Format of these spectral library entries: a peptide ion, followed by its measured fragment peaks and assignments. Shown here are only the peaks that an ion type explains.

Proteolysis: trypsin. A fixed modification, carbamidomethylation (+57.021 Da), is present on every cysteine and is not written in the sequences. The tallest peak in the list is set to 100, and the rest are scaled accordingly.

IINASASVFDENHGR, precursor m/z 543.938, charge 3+
120.081 <13> [Imm-F]
131.082 <3> [int(AS-CO)]
141.066 <7> [int(AS-H2O)]
158.093 <22> [y1-NH3]
159.077 <5> [int(AS)]
159.113 <8> [int(SV-CO)]
175.119 <7> [y1]
186.088 <25> [int(NA)]
187.108 <6> [int(SV)]
199.181 <100> [a2]
227.176 <24> [b2]
228.099 <9> [int(SAS-H2O)]
228.135 <9> [int(IN)]
232.141 <14> [y2]
246.109 <3> [int(SAS)]
255.109 <15> [int(NAS-H2O)]
273.121 <6> [int(NAS)]
299.172 <8> [int(INA)]
341.220 <8> [b3]
369.201 <3> [y3]
483.241 <11> [y4]
530.746 <8> [y9^2]
566.263 <3> [y10^2]
609.781 <18> [y11^2]
612.278 <28> [y5]
645.300 <7> [y12^2]
702.321 <8> [y13^2]
727.311 <33> [y6]
857.358 <9> [y7-NH3]
874.381 <77> [y7]
973.450 <23> [y8]
1060.482 <43> [y9]
1131.513 <18> [y10]
1218.541 <21> [y11]
Conf.: 99%

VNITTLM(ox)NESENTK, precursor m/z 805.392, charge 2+
129.103 <3> [y1-H2O]
130.087 <2> [y1-NH3]
147.113 <7> [y1]
186.124 <3> [a2]
187.145 <3> [int(IT-CO)]
197.092 <15> [b2-NH3]
200.139 <10> [int(NI-CO)]
214.119 <100> [b2]
215.139 <8> [int(IT)]
228.135 <5> [int(NI)]
248.160 <10> [y2]
311.172 <8> [int(NIT-H2O)]
327.203 <24> [b3]
329.182 <3> [int(NIT)]
362.205 <11> [y3]
410.241 <3> [b4-H2O]
411.223 <3> [b4-NH3]
428.252 <13> [b4]
491.251 <7> [y4]
511.285 <7> [b5-H2O]
512.278 <3> [b5-NH3]
578.276 <20> [y5]
624.372 <6> [b6-H2O]
642.284 <3> [y11^2]
642.384 <5> [b6]
707.321 <7> [y6]
796.389 <3> [precursor-H2O^2]
821.362 <25> [y7]
904.407 <12> [y8-CH4SO]
968.395 <39> [y8]
1017.481 <14> [y9-CH4SO]
1081.485 <25> [y9]
1118.535 <15> [y10-CH4SO]
1182.534 <32> [y10]
1266.564 <6> [y11-NH3]
1283.578 <42> [y11]
1396.660 <5> [y12]
Conf.: 99%